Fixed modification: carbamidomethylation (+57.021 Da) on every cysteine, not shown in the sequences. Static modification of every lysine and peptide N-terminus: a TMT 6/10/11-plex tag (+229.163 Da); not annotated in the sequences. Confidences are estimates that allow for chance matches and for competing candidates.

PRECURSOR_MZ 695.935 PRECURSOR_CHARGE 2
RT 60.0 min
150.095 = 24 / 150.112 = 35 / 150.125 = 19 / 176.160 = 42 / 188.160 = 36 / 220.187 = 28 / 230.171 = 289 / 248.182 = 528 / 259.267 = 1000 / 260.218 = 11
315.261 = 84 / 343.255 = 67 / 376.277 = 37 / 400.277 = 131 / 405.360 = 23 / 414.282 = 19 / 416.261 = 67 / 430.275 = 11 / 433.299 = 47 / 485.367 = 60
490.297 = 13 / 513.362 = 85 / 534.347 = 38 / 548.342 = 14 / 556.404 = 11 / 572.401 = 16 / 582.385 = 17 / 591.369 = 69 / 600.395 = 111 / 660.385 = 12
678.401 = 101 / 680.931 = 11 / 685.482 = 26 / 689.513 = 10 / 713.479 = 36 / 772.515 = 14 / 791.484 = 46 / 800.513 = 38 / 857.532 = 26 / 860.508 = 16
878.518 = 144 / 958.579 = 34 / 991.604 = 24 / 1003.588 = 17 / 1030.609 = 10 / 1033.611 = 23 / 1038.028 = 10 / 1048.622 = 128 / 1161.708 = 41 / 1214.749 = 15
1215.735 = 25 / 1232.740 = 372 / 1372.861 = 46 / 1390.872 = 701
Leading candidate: LGISLSGTGK
Estimated probability: 99%
Monoisotopic mass: 1389.8597 Da; Bond coverage: 9 of 9; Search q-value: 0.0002; Taxon: Bacillus subtilis; Measured neutral mass: 1389.855 Da; Order taken from the database: none
Labelled peaks: cleaved tag = 230.17 | a1 = 315.26 | b1 = 343.26 | y1 = 376.28 | b2 = 400.28 | y2 = 433.30 | a3 = 485.37 | b3 = 513.36 | y3 = 534.35 | a4 = 572.40 | b4-18 = 582.39 | y4 = 591.37 | b4 = 600.40 | y5-18 = 660.39 | y5 = 678.40 | a5 = 685.48 | b5 = 713.48 | a6 = 772.52 | y6 = 791.48 | b6 = 800.51 | b7 = 857.53 | y7-18 = 860.51 | y7 = 878.52 | b8 = 958.58 | y8 = 991.60 | y9-18 = 1030.61 | y9 = 1048.62 | p = 1390.87

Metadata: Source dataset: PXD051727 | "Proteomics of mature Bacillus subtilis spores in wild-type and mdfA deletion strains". The specimen is from Bacillus subtilis PY79. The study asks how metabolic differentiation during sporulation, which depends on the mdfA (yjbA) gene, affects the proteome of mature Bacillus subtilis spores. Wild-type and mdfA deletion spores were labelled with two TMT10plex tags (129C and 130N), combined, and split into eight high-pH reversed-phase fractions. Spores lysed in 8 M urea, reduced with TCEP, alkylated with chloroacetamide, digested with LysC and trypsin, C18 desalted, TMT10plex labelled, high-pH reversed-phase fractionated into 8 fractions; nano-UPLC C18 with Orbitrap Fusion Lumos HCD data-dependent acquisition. The sample: strain: PY79; material: mature spores; extract: high pH reversed-phase peptide fraction; fraction: 8. Protein digestion was performed with trypsin.